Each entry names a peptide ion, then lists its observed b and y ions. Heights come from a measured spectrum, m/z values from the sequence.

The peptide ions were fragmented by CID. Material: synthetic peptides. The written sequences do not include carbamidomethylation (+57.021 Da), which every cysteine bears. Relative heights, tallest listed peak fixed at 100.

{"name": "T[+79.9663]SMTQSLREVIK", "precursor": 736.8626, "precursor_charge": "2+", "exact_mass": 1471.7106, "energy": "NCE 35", "ions": [[260.197,8,"y2"],[359.265,5,"y3"],[379.250,1,"y6²⁺"],[400.094,2,"b3"],[486.795,4,"y8²⁺"],[488.308,7,"y4"],[493.212,1,"b8²⁺"],[501.141,8,"b4"],[537.319,15,"y9²⁺"],[557.734,2,"b9²⁺"],[602.840,25,"y10²⁺"],[607.268,7,"b10²⁺"],[629.200,3,"b5"],[644.409,13,"y5"],[646.356,100,"y11²⁺"],[663.810,9,"b11²⁺"],[716.232,9,"b6"],[757.493,3,"y6"],[844.525,6,"y7"],[972.584,6,"y8"],[985.417,2,"b8"],[1073.631,3,"y9"],[1114.460,4,"b9"],[1213.528,4,"b10"],[1291.704,1,"y11"],[1326.612,11,"b11"]]}

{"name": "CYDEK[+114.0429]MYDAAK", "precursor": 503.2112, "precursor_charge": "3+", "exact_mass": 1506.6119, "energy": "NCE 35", "ions": [[147.113,3,"y1"],[202.611,1,"y4²⁺"],[218.150,3,"y2"],[289.187,15,"y3"],[324.101,7,"b2"],[349.663,8,"y6²⁺"],[404.214,31,"y4"],[405.658,32,"b5²⁺"],[439.128,27,"b3"],[470.731,35,"y7²⁺"],[471.178,37,"b6²⁺"],[535.253,8,"y8²⁺"],[552.710,5,"b7²⁺"],[567.277,100,"y5"],[568.171,47,"b4"],[592.766,26,"y9²⁺"],[610.223,8,"b8²⁺"],[645.742,7,"b9²⁺"],[674.298,8,"y10²⁺"],[681.260,9,"b10²⁺"],[698.318,73,"y6"],[810.309,8,"b5"],[941.349,3,"b6"]]}

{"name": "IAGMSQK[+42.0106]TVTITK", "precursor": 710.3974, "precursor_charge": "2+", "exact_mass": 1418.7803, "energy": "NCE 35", "ions": [[242.150,16,"b3"],[248.160,25,"y2"],[361.245,18,"y3"],[373.190,7,"b4"],[430.221,1,"b8²⁺"],[460.222,3,"b5"],[462.292,74,"y4"],[479.755,1,"b9²⁺"],[480.790,6,"y8²⁺"],[524.306,18,"y9²⁺"],[530.279,2,"b10²⁺"],[561.361,20,"y5"],[586.821,3,"b11²⁺"],[588.281,8,"b6"],[589.826,15,"y10²⁺"],[618.337,74,"y11²⁺"],[637.345,1,"b12²⁺"],[653.855,30,"y12²⁺"],[662.408,43,"y6"],[758.387,14,"b7"],[832.514,44,"y7"],[859.434,8,"b8"],[958.503,33,"b9"],[960.572,35,"y8"],[1047.604,100,"y9"],[1059.550,9,"b10"],[1172.634,17,"b11"],[1178.645,6,"y10"],[1235.666,25,"y11"],[1273.682,6,"b12"],[1306.703,2,"y12"]]}

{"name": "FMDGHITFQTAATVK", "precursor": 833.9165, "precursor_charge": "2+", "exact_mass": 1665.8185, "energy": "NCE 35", "ions": [[347.229,5,"y3"],[394.143,1,"b3"],[418.266,6,"y4"],[489.303,4,"y5"],[539.245,1,"b9²⁺"],[588.224,29,"b5"],[590.351,11,"y6"],[608.838,8,"y11²⁺"],[625.287,5,"b11²⁺"],[637.349,17,"y12²⁺"],[660.806,2,"b12²⁺"],[694.862,30,"y13²⁺"],[701.308,57,"b6"],[711.330,5,"b13²⁺"],[718.409,13,"y7"],[760.382,9,"y14²⁺"],[802.355,19,"b7"],[865.478,26,"y8"],[949.424,12,"b8"],[966.525,100,"y9"],[1077.482,11,"b9"],[1079.609,51,"y10"],[1178.530,6,"b10"],[1216.668,5,"y11"],[1249.567,7,"b11"],[1273.690,5,"y12"],[1320.604,10,"b12"],[1388.717,6,"y13"],[1421.652,6,"b13"],[1520.720,6,"b14"]]}

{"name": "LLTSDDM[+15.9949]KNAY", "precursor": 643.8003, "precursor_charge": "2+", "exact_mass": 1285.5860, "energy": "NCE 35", "ions": [[182.081,1,"y1"],[227.175,7,"b2"],[253.118,4,"y2"],[321.649,5,"y5²⁺"],[328.223,5,"b3"],[367.161,3,"y3"],[415.255,3,"b4"],[436.676,3,"y7²⁺"],[460.723,7,"b8²⁺"],[480.192,15,"y8²⁺"],[495.256,7,"y4"],[517.745,11,"b9²⁺"],[530.282,41,"b5"],[553.263,100,"b10²⁺"],[587.258,5,"y10²⁺"],[757.319,9,"y6"],[792.344,7,"b7"],[872.345,8,"y7"],[920.439,5,"b8"],[959.378,13,"y8"],[1034.482,5,"b9"],[1060.425,24,"y9"],[1105.519,12,"b10"]]}

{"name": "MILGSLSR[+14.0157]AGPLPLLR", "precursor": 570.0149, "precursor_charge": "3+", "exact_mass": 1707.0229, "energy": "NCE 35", "ions": [[201.147,1,"y3²⁺"],[245.132,10,"b2"],[354.742,7,"y6²⁺"],[358.216,4,"b3"],[383.253,2,"y7²⁺"],[415.237,1,"b4"],[436.755,4,"b8²⁺"],[472.273,2,"b9²⁺"],[498.340,7,"y4"],[500.784,4,"b10²⁺"],[502.269,2,"b5"],[503.830,3,"y9²⁺"],[547.346,8,"y10²⁺"],[549.310,2,"b11²⁺"],[603.888,5,"y11²⁺"],[605.852,3,"b12²⁺"],[615.353,1,"b6"],[647.404,6,"y12²⁺"],[654.379,2,"b13²⁺"],[675.914,25,"y13²⁺"],[708.477,6,"y6"],[732.456,100,"y14²⁺"],[765.498,3,"y7"],[788.998,5,"y15²⁺"],[836.535,2,"y8"],[1000.561,2,"b10"]]}

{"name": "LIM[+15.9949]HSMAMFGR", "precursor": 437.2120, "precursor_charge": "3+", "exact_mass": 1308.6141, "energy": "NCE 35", "ions": [[175.119,4,"y1"],[190.108,3,"y3²⁺"],[227.175,12,"b2"],[232.140,10,"y2"],[255.628,10,"y4²⁺"],[291.147,6,"y5²⁺"],[299.655,3,"b5²⁺"],[356.667,6,"y6²⁺"],[365.175,9,"b6²⁺"],[374.211,1,"b3"],[379.209,53,"y3"],[400.183,7,"y7²⁺"],[400.693,18,"b7²⁺"],[466.214,7,"b8²⁺"],[468.713,6,"y8²⁺"],[510.249,44,"y4"],[511.270,16,"b4"],[539.748,4,"b9²⁺"],[542.230,100,"y9²⁺"],[581.286,38,"y5"],[598.772,41,"y10²⁺"],[712.327,4,"y6"],[729.342,7,"b6"],[799.359,4,"y7"],[800.379,15,"b7"],[931.420,3,"b8"]]}

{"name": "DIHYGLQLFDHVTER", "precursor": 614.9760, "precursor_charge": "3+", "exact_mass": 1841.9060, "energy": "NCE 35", "ions": [[321.172,8,"y5²⁺"],[366.177,17,"b3"],[378.685,3,"y6²⁺"],[405.209,10,"y3"],[414.206,3,"b7²⁺"],[452.220,4,"y7²⁺"],[470.748,3,"b8²⁺"],[504.278,9,"y4"],[508.762,4,"y8²⁺"],[529.241,9,"b4"],[572.791,3,"y9²⁺"],[586.262,3,"b5"],[629.333,3,"y10²⁺"],[641.337,9,"y5"],[657.844,47,"y11²⁺"],[670.325,6,"b11²⁺"],[699.346,3,"b6"],[719.859,5,"b12²⁺"],[739.375,100,"y12²⁺"],[756.363,10,"y6"],[807.905,27,"y13²⁺"],[827.405,6,"b7"],[834.904,5,"b14²⁺"],[903.432,6,"y7"],[940.489,5,"b8"],[1016.516,3,"y8"],[1202.584,3,"b10"]]}

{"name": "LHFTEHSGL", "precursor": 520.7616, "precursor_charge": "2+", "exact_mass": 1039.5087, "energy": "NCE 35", "ions": [[207.111,2,"y4²⁺"],[251.150,64,"b2"],[276.155,5,"y3"],[383.188,9,"b6²⁺"],[395.690,2,"y7²⁺"],[398.219,20,"b3"],[413.214,8,"y4"],[426.704,41,"b7²⁺"],[455.214,20,"b8²⁺"],[464.220,63,"y8²⁺"],[499.266,2,"b4"],[542.257,2,"y5"],[628.309,4,"b5"],[643.305,20,"y6"],[765.368,15,"b6"],[790.373,100,"y7"],[852.400,1,"b7"],[927.432,1,"y8"]]}

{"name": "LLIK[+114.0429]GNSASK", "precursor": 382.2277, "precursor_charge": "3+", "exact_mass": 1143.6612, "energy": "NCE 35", "ions": [[227.175,69,"b2"],[234.145,5,"y2"],[253.632,1,"y5²⁺"],[305.182,9,"y3"],[340.259,8,"b3"],[403.212,79,"y7²⁺"],[459.754,100,"y8²⁺"],[506.257,6,"y5"],[516.296,93,"y9²⁺"],[563.278,32,"y6"],[582.397,1,"b4"],[639.419,1,"b5"],[805.416,2,"y7"]]}